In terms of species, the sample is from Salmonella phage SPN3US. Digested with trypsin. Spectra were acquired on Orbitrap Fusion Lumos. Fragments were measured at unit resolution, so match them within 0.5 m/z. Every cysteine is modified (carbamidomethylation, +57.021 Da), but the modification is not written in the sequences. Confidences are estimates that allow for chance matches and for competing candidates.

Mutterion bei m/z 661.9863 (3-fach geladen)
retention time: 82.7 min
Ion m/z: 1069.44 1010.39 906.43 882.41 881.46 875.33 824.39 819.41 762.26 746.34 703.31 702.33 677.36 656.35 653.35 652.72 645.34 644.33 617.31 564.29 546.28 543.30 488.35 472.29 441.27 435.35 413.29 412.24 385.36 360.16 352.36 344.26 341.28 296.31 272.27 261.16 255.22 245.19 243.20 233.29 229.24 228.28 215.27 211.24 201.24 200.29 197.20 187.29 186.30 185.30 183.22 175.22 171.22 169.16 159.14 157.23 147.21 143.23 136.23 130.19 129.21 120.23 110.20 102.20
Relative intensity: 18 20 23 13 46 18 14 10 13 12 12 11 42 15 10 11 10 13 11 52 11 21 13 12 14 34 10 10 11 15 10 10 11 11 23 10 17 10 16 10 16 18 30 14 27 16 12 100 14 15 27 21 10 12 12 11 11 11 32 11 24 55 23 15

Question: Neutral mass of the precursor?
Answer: The m/z less the proton mass (1.00728), all multiplied by 3, is 1982.937 Da.

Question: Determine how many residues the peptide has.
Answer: Residue count: 16.

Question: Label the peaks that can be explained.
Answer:
120.23: imm(F)
564.29: y4
881.46: y7
677.36: y5
435.35: y3
136.23: imm(Y)
272.27: y2
175.22: y1
1010.39: y8
228.28: b2
875.33: b7
656.35: precursor-H2O³⁺
824.39: y6
441.27: y7²⁺
882.41: y7 13C
488.35: b4
746.34: b6
341.28: b3
617.31: b5
546.28: y4-H2O or y9-H2O²⁺

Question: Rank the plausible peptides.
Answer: INLM(+15.99)EEEVEGFLEYPR
Match confidence: high, 99%

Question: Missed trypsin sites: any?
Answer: There are none.

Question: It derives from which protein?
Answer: Uncharacterized protein (SPN3US_0185, G5DES8), residues 28 to 43.